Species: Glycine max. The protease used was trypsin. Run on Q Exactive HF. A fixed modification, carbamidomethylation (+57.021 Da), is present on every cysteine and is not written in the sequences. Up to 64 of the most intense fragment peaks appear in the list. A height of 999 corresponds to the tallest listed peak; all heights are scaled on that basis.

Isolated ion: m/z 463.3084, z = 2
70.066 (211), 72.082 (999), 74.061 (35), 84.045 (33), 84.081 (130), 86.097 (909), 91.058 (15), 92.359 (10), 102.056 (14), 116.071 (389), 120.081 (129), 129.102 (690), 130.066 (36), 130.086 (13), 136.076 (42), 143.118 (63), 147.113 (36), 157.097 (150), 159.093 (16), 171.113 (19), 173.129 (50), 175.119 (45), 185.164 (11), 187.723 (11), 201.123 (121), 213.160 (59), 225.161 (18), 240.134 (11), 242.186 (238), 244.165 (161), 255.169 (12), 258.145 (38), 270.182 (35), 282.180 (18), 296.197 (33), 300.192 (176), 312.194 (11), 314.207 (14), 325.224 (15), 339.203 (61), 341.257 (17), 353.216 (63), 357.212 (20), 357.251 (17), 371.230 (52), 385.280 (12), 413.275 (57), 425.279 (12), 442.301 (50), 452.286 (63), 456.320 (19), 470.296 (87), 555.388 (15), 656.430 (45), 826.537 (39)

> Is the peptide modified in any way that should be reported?
No modifications to list.

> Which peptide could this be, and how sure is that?
VGLSLVLKP (very strong)

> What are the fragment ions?
imm V 72.082
imm L/I 86.097
a2 129.102
y1 116.071
a3 242.186
imm P 70.066
int. SLV 300.192
y2 244.165
b2 157.097
imm K-NH3 84.081
int. LS 201.123
b5 470.296
b5-H2O 452.286
int. GL-CO 143.118
b4-H2O 339.203
int. LV 213.160
int. LSLV 413.275
int. GLSL 371.230
int. LS-CO 173.129
a5 442.301
y6 656.430
y8 826.537
int. GLS 258.145
b3 270.182
int. LSL-H2O 296.197
b4 357.212
int. GL 171.113
y4 456.320
int. SLV-H2O 282.180
int. VLK 341.257
y3 357.251
int. LSL 314.207
int. GLS-H2O 240.134
int. LV-CO 185.164

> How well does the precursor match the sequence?
Theory gives m/z 463.3077; the error is then +1.6 ppm.

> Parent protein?
Uncharacterized protein (LOC100777928, I1N4A7), residues 268 to 276 (not unique: other genes encoding it, 1).

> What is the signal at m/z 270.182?
The peak at m/z 270.182 belongs to b3, i.e. the first 3 residues (VGL), charge 1+.